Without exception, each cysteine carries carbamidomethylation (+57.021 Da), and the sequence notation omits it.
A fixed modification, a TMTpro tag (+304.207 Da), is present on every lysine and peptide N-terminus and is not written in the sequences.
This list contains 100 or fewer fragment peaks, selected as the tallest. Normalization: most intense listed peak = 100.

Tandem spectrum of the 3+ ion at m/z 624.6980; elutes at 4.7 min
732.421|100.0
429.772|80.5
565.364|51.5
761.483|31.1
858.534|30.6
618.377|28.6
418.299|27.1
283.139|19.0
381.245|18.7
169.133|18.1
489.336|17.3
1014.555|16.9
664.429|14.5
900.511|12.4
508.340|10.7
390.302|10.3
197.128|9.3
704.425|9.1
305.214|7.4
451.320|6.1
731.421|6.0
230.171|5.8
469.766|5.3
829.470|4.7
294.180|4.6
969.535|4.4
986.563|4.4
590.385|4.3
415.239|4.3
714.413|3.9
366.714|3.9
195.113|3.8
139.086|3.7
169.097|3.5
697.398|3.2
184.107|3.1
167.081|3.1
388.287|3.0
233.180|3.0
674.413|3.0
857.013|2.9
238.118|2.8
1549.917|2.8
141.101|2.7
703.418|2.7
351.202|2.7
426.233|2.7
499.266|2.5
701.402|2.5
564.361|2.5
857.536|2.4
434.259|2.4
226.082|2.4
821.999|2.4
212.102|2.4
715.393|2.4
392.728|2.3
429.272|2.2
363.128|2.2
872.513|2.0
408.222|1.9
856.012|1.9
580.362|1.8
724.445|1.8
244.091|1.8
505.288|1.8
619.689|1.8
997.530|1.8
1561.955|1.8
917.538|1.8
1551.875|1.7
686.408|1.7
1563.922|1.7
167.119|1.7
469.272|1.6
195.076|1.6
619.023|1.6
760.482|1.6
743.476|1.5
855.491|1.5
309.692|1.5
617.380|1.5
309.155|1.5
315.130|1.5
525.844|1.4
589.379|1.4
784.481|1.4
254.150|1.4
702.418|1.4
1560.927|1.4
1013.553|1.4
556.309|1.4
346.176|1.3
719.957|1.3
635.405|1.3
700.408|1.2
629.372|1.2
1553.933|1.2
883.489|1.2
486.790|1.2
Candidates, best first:
1. IAENPANPPVGGK (almost certain)
Calculated monoisotopic mass: 1871.0762 Da; Precursor mass error: -2.1 ppm; Intensity explained: 82%; Bond coverage: 12 of 12
What each peak is: 732.421 (b4), 429.772 (y6²⁺), 565.364 (y3), 761.483 (y5), 858.534 (y6), 618.377 (b3), 418.299 (b1), 283.139 (internal NPA), 381.245 (y5²⁺), 169.133 (internal PV-CO), 489.336 (b2), 1014.555 (b7), 664.429 (y4), 900.511 (b6), 508.340 (y2), 390.302 (a1), 197.128 (internal PV), 704.425 (a4), 305.214 (intact tag), 451.320 (y1), 829.470 (b5), 294.180 (internal PPV), 986.563 (a7), 590.385 (a3), 714.413 (b4-H2O), 195.113 (internal PP), 169.097 (internal PA), 184.107 (internal NP-CO), 141.101 (internal PA-CO), 351.202 (internal PPVG), 226.082 (internal EN-H2O), 212.102 (internal NP), 715.393 (b4-NH3), 872.513 (a6), 408.222 (internal NPPV), 244.091 (internal EN), 997.530 (b7-NH3), 167.119 (internal PP-CO), 619.023 (precursor-NH3³⁺), 309.155 (internal NPP), 315.130 (internal AEN), 254.150 (internal PVG), 883.489 (b6-NH3), 486.790 (y7²⁺)

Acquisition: Biological source: Homo sapiens. Proteins were proteolysed with trypsin. Mass spectrometer Orbitrap Astral, fragmentation HCD.